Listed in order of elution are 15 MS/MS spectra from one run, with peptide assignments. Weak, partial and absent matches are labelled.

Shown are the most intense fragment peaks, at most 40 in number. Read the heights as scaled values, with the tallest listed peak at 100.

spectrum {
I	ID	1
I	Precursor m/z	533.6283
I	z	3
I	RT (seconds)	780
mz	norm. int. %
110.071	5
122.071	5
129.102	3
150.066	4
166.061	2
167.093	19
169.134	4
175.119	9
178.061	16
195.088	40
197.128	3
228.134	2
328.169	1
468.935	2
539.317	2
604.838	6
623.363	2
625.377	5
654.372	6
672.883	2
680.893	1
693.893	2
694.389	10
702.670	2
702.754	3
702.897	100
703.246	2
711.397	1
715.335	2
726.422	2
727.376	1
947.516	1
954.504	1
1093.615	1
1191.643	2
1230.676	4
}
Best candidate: GHPVMLNRAPTLHR
Confidence: 0.99
Error: +0.5 ppm
Cleavages seen: 6 of 13
Protein match: DNA-directed RNA polymerase subunit beta' (rpoC, B2UQY1)
Taxon: Akkermansia muciniphila
Marked peaks: 110.071 Imm-H | 167.093 a2 | 169.134 internal-PV-CO | 175.119 y1 | 195.088 b2 | 197.128 internal-PV | 228.134 internal-LN | 328.169 internal-PVM | 468.935 y12^3 | 539.317 y9^2 | 604.838 y10^2 | 623.363 y5 | 654.372 y11^2 | 693.893 y12-H2O^2 | 702.897 y12^2 | 711.397 internal-PVMLNR | 947.516 y8-NH3 | 1191.643 y10-NH3

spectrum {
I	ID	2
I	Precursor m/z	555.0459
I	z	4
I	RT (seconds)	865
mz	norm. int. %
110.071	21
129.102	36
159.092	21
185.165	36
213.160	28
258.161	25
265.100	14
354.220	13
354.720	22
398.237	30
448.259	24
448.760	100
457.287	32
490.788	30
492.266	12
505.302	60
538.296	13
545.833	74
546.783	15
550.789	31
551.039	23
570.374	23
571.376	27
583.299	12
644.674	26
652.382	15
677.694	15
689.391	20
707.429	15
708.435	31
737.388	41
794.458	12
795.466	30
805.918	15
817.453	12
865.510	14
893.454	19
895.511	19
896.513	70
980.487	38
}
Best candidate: WVAIHHPFTRPVKEDEQK
Confidence: 0.90
Error: +2.4 ppm
Cleavages seen: 5 of 17
Protein match: Aspartate--tRNA(Asp/Asn) ligase (aspS, B2UKU7)
Taxon: Akkermansia muciniphila
Marked peaks: 110.071 Imm-H | 129.102 y1-H2O | 159.092 Imm-W | 258.161 a2 | 550.789 p-NH3^4 | 551.039 p-NH3^4 isotope | 583.299 y14^3 | 644.674 y16^3 | 677.694 y17^3 | 737.388 y12^2 | 805.918 y13^2

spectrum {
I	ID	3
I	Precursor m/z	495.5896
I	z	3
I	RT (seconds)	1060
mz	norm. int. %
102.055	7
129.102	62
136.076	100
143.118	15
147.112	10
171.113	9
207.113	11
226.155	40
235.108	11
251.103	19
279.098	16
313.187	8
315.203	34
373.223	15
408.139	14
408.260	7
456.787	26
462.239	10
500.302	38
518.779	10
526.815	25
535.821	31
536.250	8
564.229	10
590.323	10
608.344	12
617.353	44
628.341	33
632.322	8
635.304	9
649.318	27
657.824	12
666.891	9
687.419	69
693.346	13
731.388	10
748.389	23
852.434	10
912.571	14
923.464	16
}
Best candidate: VADYLASHPQVER
Confidence: 0.99
Error: +3.4 ppm
Cleavages seen: 6 of 12
Protein match: O-acetylhomoserine/O-acetylserine sulfhydrylase (Amuc_2013, B2UP52)
Taxon: Akkermansia muciniphila
Marked peaks: 102.055 Imm-E | 136.076 Imm-Y | 143.118 a2 | 171.113 b2 | 462.239 y8^2 | 518.779 y9^2 | 628.341 y5 | 649.318 y11-NH3^2 | 657.824 y11^2 | 693.346 y12^2 | 852.434 y7 | 923.464 y8
Further peaks fit a co-eluting peptide: IKDYEVYASPKPFKPAK (4+), giving 147.112 y1 | 315.203 y3 | 687.419 y6 | 748.389 b6 | 912.571 y8

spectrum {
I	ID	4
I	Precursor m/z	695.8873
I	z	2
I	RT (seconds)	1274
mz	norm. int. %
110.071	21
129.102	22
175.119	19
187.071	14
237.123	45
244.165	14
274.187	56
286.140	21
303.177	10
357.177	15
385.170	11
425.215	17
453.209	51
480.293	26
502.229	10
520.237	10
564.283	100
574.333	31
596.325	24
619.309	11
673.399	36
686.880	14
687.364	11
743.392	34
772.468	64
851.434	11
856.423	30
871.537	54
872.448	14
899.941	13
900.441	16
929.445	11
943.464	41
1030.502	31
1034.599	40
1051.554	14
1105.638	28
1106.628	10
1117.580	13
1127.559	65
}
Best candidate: EGVAYVVVGKDVR
Confidence: 0.99
Error: -1.1 ppm
Cleavages seen: 9 of 12
Protein match: tRNA-specific 2-thiouridylase MnmA (mnmA, B2UPK4)
Taxon: Akkermansia muciniphila
Marked peaks: 175.119 y1 | 187.071 b2 | 274.187 y2 | 286.140 b3 | 357.177 b4 | 502.229 b5-H2O | 520.237 b5 | 574.333 y5 | 619.309 b6 | 673.399 y6 | 686.880 p-H2O^2 | 772.468 y7 | 871.537 y8 | 1034.599 y9 | 1105.638 y10 | 1117.580 b11

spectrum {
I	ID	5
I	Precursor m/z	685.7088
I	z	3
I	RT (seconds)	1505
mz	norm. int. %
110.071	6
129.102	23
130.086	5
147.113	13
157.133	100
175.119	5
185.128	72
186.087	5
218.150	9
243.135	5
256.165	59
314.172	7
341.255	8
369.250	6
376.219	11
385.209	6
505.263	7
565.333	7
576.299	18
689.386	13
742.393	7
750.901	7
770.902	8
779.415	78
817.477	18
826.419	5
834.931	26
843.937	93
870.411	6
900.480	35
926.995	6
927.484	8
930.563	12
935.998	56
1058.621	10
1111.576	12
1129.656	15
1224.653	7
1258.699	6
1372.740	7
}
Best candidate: AIAIEGQNEAQIKIAESAAK
Confidence: 0.99
Error: +1.8 ppm
Cleavages seen: 17 of 19
Protein match: Band 7 protein (Amuc_0578, B2UPD8)
Taxon: Akkermansia muciniphila
Marked peaks: 129.102 y1-H2O | 130.086 y1-NH3 | 147.113 y1 | 157.133 a2 | 185.128 b2 | 186.087 internal-GQ | 218.150 y2 | 243.135 internal-IE | 256.165 b3 | 314.172 internal-AIE | 341.255 a4 | 369.250 b4 | 376.219 y4 | 505.263 y5 | 565.333 y11^2 | 576.299 y6 | 689.386 y7 | 742.393 y14-NH3^2 | 750.901 y14^2 | 770.902 y15-NH3^2 | 779.415 y15^2 | 817.477 y8 | 834.931 y16-H2O^2 | 843.937 y16^2 | 900.480 y17^2 | 926.995 y18-H2O^2 | 927.484 y18-NH3^2 | 930.563 y9 | 935.998 y18^2 | 1058.621 y10 | 1129.656 y11 | 1258.699 y12 | 1372.740 y13

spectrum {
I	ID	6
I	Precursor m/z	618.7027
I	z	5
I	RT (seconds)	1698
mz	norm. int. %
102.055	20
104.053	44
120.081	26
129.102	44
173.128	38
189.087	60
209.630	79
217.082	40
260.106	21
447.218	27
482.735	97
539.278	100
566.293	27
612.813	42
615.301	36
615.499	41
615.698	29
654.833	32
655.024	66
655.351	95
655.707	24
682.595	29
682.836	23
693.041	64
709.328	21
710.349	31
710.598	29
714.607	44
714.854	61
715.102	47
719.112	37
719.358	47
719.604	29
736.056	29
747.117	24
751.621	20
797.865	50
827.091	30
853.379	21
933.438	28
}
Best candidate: SEEQHGSEENGGIRINKFLASCGIDSRR
Confidence: 0.90
Error: +0.9 ppm
Cleavages seen: 10 of 27
Protein match: Pseudouridine synthase (Amuc_0242, B2UMD6)
Taxon: Akkermansia muciniphila
Marked peaks: 102.055 Imm-E | 120.081 Imm-F | 189.087 a2 | 209.630 y3^2 | 217.082 b2 | 447.218 y8^2 | 482.735 y9^2 | 539.278 y10^2 | 612.813 y11^2 | 615.301 p-NH3^5 | 615.499 p-NH3^5 isotope | 615.698 p-NH3^5 2nd isotope | 655.024 y18^3 | 693.041 y19^3 | 736.056 y20^3 | 827.091 y23^3 | 933.438 b17^2

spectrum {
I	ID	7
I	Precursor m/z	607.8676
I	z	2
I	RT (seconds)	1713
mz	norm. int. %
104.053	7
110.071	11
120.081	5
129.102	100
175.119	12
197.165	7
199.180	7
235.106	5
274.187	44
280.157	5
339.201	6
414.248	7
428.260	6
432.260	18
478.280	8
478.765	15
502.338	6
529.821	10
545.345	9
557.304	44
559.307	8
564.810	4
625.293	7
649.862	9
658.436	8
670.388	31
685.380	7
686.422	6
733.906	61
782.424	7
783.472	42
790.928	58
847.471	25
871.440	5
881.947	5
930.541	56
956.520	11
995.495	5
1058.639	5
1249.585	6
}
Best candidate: GVKFLLPADVR
Confidence: 0.99
Error: +1.9 ppm
Cleavages seen: 7 of 10
Protein match: Phosphoglycerate kinase (pgk, B2UKW8)
Taxon: Akkermansia muciniphila
Marked peaks: 120.081 Imm-F | 129.102 a2 | 175.119 y1 | 274.187 y2 | 414.248 b4-H2O | 432.260 b4 | 502.338 internal-KFLL | 529.821 y9^2 | 545.345 b5 | 557.304 y5 | 670.388 y6 | 783.472 y7 | 930.541 y8 | 1058.639 y9

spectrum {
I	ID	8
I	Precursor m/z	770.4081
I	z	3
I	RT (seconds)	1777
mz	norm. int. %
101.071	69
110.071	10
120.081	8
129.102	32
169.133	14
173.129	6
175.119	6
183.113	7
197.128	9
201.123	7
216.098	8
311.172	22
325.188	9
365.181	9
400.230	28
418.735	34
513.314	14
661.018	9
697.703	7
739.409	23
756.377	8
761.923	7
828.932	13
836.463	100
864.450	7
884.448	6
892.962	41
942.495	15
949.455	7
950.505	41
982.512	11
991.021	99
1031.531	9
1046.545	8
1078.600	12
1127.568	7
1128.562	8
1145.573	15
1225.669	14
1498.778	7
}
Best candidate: LSQPVGASAGCIFKNPPEIPAGR
Confidence: 0.99
Error: +1.2 ppm
Cleavages seen: 15 of 22
Protein match: Multifunctional fusion protein (murB, B2UPW2)
Taxon: Akkermansia muciniphila
Marked peaks: 101.071 Imm-Q | 120.081 Imm-F | 169.133 internal-PV-CO | 173.129 a2 | 175.119 y1 | 183.113 b2-H2O | 197.128 internal-PV | 201.123 b2 | 216.098 internal-SQ | 311.172 b3-H2O | 325.188 internal-QPV | 400.230 y4 | 418.735 y8^2 | 513.314 y5 | 661.018 y20^3 | 739.409 y7 | 828.932 y16^2 | 836.463 y8 | 864.450 y17^2 | 884.448 y18-NH3^2 | 892.962 y18^2 | 942.495 y19^2 | 950.505 y9 | 982.512 y20-NH3^2 | 991.021 y20^2 | 1046.545 y21-NH3^2 | 1078.600 y10 | 1225.669 y11 | 1498.778 y14

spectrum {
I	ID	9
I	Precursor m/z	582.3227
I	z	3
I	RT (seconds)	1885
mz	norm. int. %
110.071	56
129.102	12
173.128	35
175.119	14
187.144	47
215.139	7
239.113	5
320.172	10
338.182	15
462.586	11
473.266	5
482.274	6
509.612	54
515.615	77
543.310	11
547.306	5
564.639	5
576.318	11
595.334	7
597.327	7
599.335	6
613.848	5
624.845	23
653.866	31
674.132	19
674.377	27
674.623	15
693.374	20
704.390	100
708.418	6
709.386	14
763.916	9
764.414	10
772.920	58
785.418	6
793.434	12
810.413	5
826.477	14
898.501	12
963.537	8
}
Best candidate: SLHTLNIRLDFPYR
Confidence: 0.99
Error: +2.4 ppm
Cleavages seen: 7 of 13
Protein match: 3-dehydroquinate synthase (Amuc_0671, B2UPX3)
Taxon: Akkermansia muciniphila
Marked peaks: 110.071 Imm-H | 173.128 a2 | 175.119 y1 | 187.144 internal-TL-CO | 215.139 internal-TL | 239.113 internal-HT | 320.172 b3-H2O | 338.182 b3 | 515.615 y12^3 | 576.318 p-H2O^3 | 597.327 y9^2 | 653.866 y10^2 | 704.390 b12^2 | 763.916 y12-H2O^2 | 764.414 y12-NH3^2 | 772.920 y12^2 | 810.413 y6

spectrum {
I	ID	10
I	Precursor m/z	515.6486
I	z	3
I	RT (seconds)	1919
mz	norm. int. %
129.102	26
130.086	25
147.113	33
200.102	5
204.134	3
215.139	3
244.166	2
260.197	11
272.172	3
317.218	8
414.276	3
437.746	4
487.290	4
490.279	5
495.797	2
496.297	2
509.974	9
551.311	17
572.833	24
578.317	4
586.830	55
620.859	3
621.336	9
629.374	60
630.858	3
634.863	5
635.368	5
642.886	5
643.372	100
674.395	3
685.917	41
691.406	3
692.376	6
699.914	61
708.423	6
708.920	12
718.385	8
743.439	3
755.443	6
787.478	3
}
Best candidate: RLGYLDRVQALLK
Confidence: 0.99
Error: +2.7 ppm
Cleavages seen: 7 of 12
Protein match: Iron-containing alcohol dehydrogenase (Amuc_1911, B2UNK9)
Taxon: Akkermansia muciniphila
Marked peaks: 129.102 y1-H2O | 130.086 y1-NH3 | 147.113 y1 | 200.102 internal-QA | 260.197 y2 | 414.276 y7^2 | 437.746 b7^2 | 490.279 b4 | 509.974 p-NH3^3 | 551.311 b9^2 | 578.317 b10-NH3^2 | 586.830 b10^2 | 629.374 y11-H2O^2 | 634.863 b11-NH3^2 | 635.368 b11-NH3^2 isotope | 643.372 b11^2 | 685.917 y12-H2O^2 | 691.406 b12-NH3^2 | 699.914 b12^2 | 718.385 b6

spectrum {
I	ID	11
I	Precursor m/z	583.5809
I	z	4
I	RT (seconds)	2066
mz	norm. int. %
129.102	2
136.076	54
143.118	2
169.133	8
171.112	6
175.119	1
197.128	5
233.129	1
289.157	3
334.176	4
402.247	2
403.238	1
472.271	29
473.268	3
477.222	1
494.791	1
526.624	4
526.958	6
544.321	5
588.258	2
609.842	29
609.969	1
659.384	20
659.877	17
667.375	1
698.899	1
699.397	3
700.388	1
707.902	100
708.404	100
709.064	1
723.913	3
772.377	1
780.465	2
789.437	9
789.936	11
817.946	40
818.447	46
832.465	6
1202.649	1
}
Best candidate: RGDMQALLLNKINDEFVKVK
Confidence: 0.60
Marked peaks: 129.102 y1-H2O | 588.258 b5 | 667.375 y11^2 | 723.913 y12^2 | 772.377 b7 | 780.465 y13^2

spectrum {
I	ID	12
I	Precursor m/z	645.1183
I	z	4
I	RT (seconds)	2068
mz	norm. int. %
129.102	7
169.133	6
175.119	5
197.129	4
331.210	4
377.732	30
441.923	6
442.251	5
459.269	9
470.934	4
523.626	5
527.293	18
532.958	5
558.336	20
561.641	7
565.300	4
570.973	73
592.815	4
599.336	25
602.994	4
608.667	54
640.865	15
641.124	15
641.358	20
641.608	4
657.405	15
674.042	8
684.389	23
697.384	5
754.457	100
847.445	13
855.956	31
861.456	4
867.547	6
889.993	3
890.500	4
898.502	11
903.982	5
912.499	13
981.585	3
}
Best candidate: RLGAEIRREIESWNLPVVQGVR
Confidence: 0.99
Error: +5.5 ppm
Cleavages seen: 11 of 21
Protein match: Acetylornithine and succinylornithine aminotransferase (Amuc_0872, B2UQH0)
Taxon: Akkermansia muciniphila
Marked peaks: 169.133 internal-PV-CO | 175.119 y1 | 197.129 internal-PV | 331.210 y3 | 377.732 y7^2 | 441.923 b11^3 | 442.251 internal-RRE | 459.269 y4 | 470.934 b12^3 | 527.293 b5 | 532.958 b13^3 | 558.336 y5 | 570.973 b14^3 | 608.667 b15^3 | 657.405 y6 | 674.042 b17^3 | 684.389 y17^3 | 697.384 b12-NH3^2 | 754.457 y7 | 847.445 b14-NH3^2 | 855.956 b14^2 | 867.547 y8 | 903.982 b15-NH3^2 | 912.499 b15^2 | 981.585 y9

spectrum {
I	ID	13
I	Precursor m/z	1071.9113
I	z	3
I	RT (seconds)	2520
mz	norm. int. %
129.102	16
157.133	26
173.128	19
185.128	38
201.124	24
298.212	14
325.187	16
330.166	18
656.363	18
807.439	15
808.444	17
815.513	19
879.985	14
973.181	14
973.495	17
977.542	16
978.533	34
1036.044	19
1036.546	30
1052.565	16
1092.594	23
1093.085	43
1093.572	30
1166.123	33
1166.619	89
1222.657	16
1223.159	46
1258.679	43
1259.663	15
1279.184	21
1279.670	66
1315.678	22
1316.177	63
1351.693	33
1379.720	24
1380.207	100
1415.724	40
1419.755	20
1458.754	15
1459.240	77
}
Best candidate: ALISAGADALFIDAATGHTTRVMDVVSNLRK
Confidence: 0.90
Error: +4.5 ppm
Cleavages seen: 10 of 30
Protein match: Inosine-5'-monophosphate dehydrogenase (guaB, B2UQ38)
Taxon: Akkermansia muciniphila
Marked peaks: 129.102 y1-H2O | 157.133 a2 | 185.128 b2 | 298.212 b3 | 815.513 y7 | 978.533 y18^2 | 1036.044 y19^2 | 1036.546 y19^2 isotope | 1092.594 y20^2 | 1166.123 y21^2 | 1166.619 y21^2 isotope | 1222.657 y22^2 | 1223.159 y22^2 isotope | 1258.679 b13 | 1315.678 y24^2 | 1316.177 y24^2 isotope | 1379.720 y26^2 | 1458.754 y28^2
Further peaks fit a co-eluting peptide: SLELNVPEGIGLSGEKGIPAQAPFPGPYFVK (3+), giving 201.124 b2 | 330.166 b3 | 656.363 b6 | 807.439 y7 | 1052.565 b10

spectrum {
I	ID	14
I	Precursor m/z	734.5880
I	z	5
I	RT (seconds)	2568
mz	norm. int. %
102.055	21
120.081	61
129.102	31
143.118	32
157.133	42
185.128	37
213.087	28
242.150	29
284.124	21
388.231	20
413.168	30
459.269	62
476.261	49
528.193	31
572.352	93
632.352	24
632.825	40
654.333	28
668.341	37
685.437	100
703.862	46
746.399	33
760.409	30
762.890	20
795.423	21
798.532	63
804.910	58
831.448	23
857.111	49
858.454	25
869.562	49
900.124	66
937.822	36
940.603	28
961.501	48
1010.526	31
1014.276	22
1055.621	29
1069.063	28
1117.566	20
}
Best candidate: IAGIGDLFAIEGEFVTGKEIPSGHINTTYKATYR
Confidence: 0.90
Error: +4.1 ppm
Cleavages seen: 10 of 33
Protein match: Aminoglycoside phosphotransferase (Amuc_0729, B2UQ31)
Taxon: Akkermansia muciniphila
Marked peaks: 102.055 Imm-E | 120.081 Imm-F | 157.133 a2 | 185.128 b2 | 242.150 b3 | 703.862 y12-H2O^2 | 804.910 y14^2 | 857.111 y23^3 | 900.124 y24^3 | 937.822 y25^3 | 961.501 y26^3 | 1010.526 y27^3 | 1069.063 y19^2 | 1117.566 y9
Further peaks fit a co-eluting peptide: VPDVKVVPDAEDAALLLANVR (3+), giving 388.231 y3 | 459.269 y4 | 572.352 y5 | 685.437 y6 | 869.562 y8 | 940.603 y9 | 1055.621 y10

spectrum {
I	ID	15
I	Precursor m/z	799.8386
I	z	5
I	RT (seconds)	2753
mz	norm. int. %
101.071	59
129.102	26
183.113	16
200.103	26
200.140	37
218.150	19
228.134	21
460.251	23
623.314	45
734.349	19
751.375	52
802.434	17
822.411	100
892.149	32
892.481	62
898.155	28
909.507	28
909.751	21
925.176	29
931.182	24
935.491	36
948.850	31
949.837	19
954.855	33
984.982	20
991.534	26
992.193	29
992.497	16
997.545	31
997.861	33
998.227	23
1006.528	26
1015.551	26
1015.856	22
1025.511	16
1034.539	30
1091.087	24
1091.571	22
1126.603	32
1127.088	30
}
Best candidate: QVAAANLDVARKQLELLLAGSREEDVAQALAQYNQAK
Confidence: 0.60
Marked peaks: 101.071 a1 | 129.102 y1-H2O | 200.140 a2 | 218.150 y2 | 228.134 b2 | 460.251 y4 | 623.314 y5 | 734.349 y6-NH3 | 751.375 y6 | 822.411 y7 | 935.491 y8 | 1006.528 y9

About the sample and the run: Sampled organism(s): Akkermansia muciniphila ATCC BAA-835. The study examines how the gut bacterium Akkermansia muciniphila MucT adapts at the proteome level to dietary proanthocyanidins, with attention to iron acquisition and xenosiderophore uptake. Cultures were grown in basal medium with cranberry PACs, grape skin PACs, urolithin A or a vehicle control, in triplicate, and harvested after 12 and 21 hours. The sample: strain: MucT (ATCC BAA-835); material: cells; medium: basal medium; treatment: vehicle control; time: 21 h. enzyme=trypsin. Measured on Orbitrap Exploris 480 (HCD).